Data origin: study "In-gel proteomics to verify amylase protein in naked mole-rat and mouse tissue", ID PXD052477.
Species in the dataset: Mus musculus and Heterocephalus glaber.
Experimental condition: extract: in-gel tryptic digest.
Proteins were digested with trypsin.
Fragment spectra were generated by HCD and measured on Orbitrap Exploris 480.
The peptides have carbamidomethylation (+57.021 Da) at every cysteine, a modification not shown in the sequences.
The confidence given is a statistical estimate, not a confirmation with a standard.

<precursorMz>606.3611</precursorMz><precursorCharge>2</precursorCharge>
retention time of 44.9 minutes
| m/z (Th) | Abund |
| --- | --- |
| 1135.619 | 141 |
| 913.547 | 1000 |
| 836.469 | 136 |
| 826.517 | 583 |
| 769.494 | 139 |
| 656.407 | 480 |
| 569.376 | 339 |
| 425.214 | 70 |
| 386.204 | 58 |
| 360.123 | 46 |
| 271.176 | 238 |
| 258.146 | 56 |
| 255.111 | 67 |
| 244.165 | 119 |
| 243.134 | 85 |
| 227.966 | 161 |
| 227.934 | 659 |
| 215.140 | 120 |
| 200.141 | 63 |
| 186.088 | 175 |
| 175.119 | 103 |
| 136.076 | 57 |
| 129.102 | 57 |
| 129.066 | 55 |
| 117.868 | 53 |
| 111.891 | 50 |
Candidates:
#1 AGGLSGLSPALLR | secure
Elemental formula: C53H94N16O16
Cleavages seen: 8 of 12
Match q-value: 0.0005
Protein's organism: Heterocephalus glaber
Termini: one end was not made by the enzyme
Residues the ladder does not order: A1-G2, P9-L12
Peaks accounted for:
- y(1), 175.119
- y(5), 569.376
- y(6), 656.407
- y(7), 769.494
- y(8), 826.517
- y(9), 913.547
- b(2), 129.066
- b(3), 186.088
- b(5), 386.204
- y(2)-NH3, 271.176
- b(6)-H2O, 425.214
- internal GLS, 258.146